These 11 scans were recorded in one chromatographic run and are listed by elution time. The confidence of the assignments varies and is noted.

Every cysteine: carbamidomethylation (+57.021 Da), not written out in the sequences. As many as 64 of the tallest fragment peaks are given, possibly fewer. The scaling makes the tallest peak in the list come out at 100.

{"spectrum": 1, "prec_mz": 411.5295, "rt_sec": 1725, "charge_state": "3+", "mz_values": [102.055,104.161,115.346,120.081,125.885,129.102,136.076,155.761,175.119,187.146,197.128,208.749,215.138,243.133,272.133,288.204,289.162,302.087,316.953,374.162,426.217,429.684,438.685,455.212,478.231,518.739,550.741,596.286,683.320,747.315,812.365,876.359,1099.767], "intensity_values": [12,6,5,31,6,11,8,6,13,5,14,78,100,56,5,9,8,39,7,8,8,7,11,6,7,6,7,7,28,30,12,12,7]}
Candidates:
1. LEIESSM[Oxidation]HNR picked at isotope +1 (99%)
Cleavages seen: 6 of 9
Peak annotations: 175.119 -> y1; 289.162 -> y2; 426.217 -> y3; 747.315 -> y6; 374.162 -> y6++; 876.359 -> y7; 438.685 -> y7++; 243.133 -> b2; 272.133 -> y2-NH3; 596.286 -> y5-CH4SO; 683.320 -> y6-CH4SO; 812.365 -> y7-CH4SO; 429.684 -> y7-H2O++; 550.741 -> y9-H2O++; 215.138 -> a2; 102.055 -> immonium E

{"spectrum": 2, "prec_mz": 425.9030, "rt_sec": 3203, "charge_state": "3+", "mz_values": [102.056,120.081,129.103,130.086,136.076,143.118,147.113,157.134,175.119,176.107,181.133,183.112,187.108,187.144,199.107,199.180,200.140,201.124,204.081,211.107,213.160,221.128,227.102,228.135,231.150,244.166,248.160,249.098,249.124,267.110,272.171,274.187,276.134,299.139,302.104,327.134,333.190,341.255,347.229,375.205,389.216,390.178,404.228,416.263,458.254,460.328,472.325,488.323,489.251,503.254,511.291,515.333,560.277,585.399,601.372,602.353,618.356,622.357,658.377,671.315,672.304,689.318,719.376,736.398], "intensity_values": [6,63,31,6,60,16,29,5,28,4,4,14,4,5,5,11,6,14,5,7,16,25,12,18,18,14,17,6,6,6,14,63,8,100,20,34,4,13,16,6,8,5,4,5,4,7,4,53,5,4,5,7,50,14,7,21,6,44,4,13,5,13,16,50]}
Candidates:
1. KIVFPEGNDVR picked at isotope +2 (99%)
Cleavages seen: 8 of 10
Peak annotations: 175.119 -> y1; 274.187 -> y2; 389.216 -> y3; 503.254 -> y4; 560.277 -> y5; 689.318 -> y6; 341.255 -> b3; 488.323 -> b4; 671.315 -> y6-H2O; 672.304 -> y6-NH3; 460.328 -> a4; 102.056 -> immonium E; 120.081 -> immonium F

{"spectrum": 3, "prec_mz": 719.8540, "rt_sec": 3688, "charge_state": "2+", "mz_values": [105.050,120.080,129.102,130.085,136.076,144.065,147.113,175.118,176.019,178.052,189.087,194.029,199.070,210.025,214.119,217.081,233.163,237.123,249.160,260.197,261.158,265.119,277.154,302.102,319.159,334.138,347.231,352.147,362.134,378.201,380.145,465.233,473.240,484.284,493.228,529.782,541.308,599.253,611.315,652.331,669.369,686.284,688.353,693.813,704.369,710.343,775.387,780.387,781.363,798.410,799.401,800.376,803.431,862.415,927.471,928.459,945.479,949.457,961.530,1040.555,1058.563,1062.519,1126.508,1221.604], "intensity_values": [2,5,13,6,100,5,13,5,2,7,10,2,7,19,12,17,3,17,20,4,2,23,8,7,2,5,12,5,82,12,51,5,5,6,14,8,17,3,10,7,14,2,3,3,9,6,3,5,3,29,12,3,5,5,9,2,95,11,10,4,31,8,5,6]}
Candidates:
1. DTYIFEQGHSLK picked at isotope +1 (99%)
Cleavages seen: 10 of 11
Peak annotations: 147.113 -> y1; 260.197 -> y2; 347.231 -> y3; 484.284 -> y4; 541.308 -> y5; 669.369 -> y6; 798.410 -> y7; 945.479 -> y8; 473.240 -> y8++; 1058.563 -> y9; 529.782 -> y9++; 611.315 -> y10++; 217.081 -> b2; 380.145 -> b3; 493.228 -> b4; 129.102 -> y1-H2O; 130.085 -> y1-NH3; 927.471 -> y8-H2O; 928.459 -> y8-NH3; 1040.555 -> y9-H2O; 199.070 -> b2-H2O; 362.134 -> b3-H2O; 189.087 -> a2; 352.147 -> a3; 465.233 -> a4; 710.343 -> p-H2O++; 233.163 -> int IF-CO; 237.123 -> int TY-CO; 249.160 -> int YI-CO; 261.158 -> int IF; 265.119 -> int TY; 277.154 -> int YI; 378.201 -> int TYI; 120.080 -> immonium F; 136.076 -> immonium Y

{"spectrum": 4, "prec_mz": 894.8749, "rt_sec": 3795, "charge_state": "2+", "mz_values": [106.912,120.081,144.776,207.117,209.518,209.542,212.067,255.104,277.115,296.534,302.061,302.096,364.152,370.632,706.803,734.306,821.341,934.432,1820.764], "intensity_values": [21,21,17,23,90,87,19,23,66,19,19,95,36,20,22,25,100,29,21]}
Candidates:
1. FESMTEELSSDNNER picked at isotope +1 (90%)
Cleavages seen: 5 of 14
Peak annotations: 734.306 -> y6; 821.341 -> y7; 934.432 -> y8; 277.115 -> b2; 364.152 -> b3; 120.081 -> immonium F

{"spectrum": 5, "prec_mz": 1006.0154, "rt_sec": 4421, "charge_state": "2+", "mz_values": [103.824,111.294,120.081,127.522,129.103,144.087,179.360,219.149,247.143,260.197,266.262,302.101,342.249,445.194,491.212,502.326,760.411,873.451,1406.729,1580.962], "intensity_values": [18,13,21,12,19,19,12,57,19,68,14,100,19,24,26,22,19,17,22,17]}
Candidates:
1. FVEDLNQYKNQELELK picked at isotope +1 (90%)
Cleavages seen: 6 of 15
Peak annotations: 260.197 -> y2; 502.326 -> y4; 873.451 -> y7; 1406.729 -> y11; 760.411 -> y12++; 247.143 -> b2; 491.212 -> b4; 129.103 -> y1-H2O; 219.149 -> a2; 120.081 -> immonium F

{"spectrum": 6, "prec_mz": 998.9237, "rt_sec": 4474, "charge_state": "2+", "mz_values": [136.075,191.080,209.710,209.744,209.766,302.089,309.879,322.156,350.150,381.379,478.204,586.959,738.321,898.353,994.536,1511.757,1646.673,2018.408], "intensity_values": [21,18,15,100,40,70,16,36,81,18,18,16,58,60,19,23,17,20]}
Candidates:
1. YWYQQDTICPYCGNK picked at isotope +1 (90%)
Cleavages seen: 4 of 14
Peak annotations: 478.204 -> y4; 738.321 -> y6; 898.353 -> y7; 1646.673 -> y13; 350.150 -> b2; 322.156 -> a2; 136.075 -> immonium Y

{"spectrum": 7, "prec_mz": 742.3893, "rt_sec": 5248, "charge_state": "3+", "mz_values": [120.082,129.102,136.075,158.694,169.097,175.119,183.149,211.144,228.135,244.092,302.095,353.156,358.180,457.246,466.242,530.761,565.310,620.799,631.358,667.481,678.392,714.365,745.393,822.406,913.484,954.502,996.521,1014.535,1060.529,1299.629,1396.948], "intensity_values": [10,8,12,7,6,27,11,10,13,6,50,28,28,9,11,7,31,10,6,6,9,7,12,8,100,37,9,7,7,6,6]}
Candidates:
1. TNHIVLFEPLM[Oxidation]PANTGNIAR picked at isotope +1 (99%)
Cleavages seen: 10 of 19
Peak annotations: 175.119 -> y1; 631.358 -> y6; 745.393 -> y7; 913.484 -> y9; 457.246 -> y9++; 1060.529 -> y10; 530.761 -> y10++; 353.156 -> b3; 466.242 -> b4; 565.310 -> b5; 678.392 -> b6; 954.502 -> b8; 996.521 -> y18-NH3++; 169.097 -> int PA; 183.149 -> int PL-CO; 211.144 -> int PL; 228.135 -> int NI; 358.180 -> int PLM[Oxidation]; 120.082 -> immonium F

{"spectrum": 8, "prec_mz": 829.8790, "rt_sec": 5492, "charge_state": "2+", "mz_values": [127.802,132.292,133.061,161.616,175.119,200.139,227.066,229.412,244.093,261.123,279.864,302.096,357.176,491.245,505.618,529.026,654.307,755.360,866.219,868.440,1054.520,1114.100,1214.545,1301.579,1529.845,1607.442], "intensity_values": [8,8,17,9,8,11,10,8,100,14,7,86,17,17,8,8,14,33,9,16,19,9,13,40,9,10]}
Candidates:
1. DQLSCWLTYTNEK picked at isotope +1 (99%)
Cleavages seen: 8 of 12
Peak annotations: 491.245 -> y4; 654.307 -> y5; 755.360 -> y6; 868.440 -> y7; 1054.520 -> y8; 1214.545 -> y9; 1301.579 -> y10; 244.093 -> b2; 357.176 -> b3; 227.066 -> b2-NH3

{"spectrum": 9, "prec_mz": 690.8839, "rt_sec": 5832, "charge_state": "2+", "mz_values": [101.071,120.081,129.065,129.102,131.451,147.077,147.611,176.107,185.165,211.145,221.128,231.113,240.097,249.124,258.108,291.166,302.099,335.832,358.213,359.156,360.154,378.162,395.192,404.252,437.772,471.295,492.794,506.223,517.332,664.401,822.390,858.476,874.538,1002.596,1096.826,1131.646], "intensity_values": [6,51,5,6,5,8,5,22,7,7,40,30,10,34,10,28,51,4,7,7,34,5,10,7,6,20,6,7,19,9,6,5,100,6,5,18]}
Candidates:
1. FTEQPLFLISGK picked at isotope +1 (99%)
Cleavages seen: 7 of 11
Peak annotations: 291.166 -> y3; 404.252 -> y4; 517.332 -> y5; 664.401 -> y6; 874.538 -> y8; 437.772 -> y8++; 1002.596 -> y9; 1131.646 -> y10; 249.124 -> b2; 378.162 -> b3; 506.223 -> b4; 129.102 -> y1-H2O; 492.794 -> y9-H2O++; 231.113 -> b2-H2O; 360.154 -> b3-H2O; 221.128 -> a2; 211.145 -> int PL; 240.097 -> int EQ-H2O; 258.108 -> int EQ; 358.213 -> int PLF; 359.156 -> int TEQ; 471.295 -> int PLFL; 101.071 -> immonium Q; 120.081 -> immonium F

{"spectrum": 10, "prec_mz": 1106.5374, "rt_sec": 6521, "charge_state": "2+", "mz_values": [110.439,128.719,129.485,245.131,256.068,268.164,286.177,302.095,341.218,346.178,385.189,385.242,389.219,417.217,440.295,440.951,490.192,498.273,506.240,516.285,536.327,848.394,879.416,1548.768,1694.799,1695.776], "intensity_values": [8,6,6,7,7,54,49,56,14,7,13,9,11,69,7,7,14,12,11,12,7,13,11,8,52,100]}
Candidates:
1. ATIMVPN[Deamidated]DYVGAVMELCQAK picked at isotope +1 (55%)
2. ATIMVPNDYVGAVMELCQAK picked at isotope +2 (30%)
Peak annotations (top candidate): 506.240 -> y4; 879.416 -> y7; 1695.776 -> y15; 848.394 -> y15++; 286.177 -> b3; 417.217 -> b4; 516.285 -> b5; 268.164 -> b3-H2O; 498.273 -> b5-H2O; 245.131 -> int IM; 346.178 -> int TIM

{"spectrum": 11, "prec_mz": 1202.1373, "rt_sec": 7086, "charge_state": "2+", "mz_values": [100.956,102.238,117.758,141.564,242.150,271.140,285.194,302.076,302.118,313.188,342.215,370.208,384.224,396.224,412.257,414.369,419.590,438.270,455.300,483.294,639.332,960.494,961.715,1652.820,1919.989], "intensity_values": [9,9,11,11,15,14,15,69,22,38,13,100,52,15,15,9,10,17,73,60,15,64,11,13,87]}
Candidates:
1. AVAAGIPGIQIDGMDALAVYEVTK picked at isotope +1 (90%)
Cleavages seen: 6 of 23
Peak annotations: 639.332 -> y5; 1652.820 -> y15; 1919.989 -> y18; 960.494 -> y18++; 242.150 -> b3; 313.188 -> b4; 370.208 -> b5; 483.294 -> b6; 285.194 -> a4; 342.215 -> a5; 455.300 -> a6; 396.224 -> int PGIQ; 412.257 -> int GIQI

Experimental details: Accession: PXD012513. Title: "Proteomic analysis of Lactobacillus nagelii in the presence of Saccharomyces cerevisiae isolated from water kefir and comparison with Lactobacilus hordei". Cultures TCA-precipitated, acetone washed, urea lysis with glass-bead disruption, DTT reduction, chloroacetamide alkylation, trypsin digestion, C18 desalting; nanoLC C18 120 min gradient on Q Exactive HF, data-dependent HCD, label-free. Digested with trypsin. Instrument: Q Exactive HF, HCD.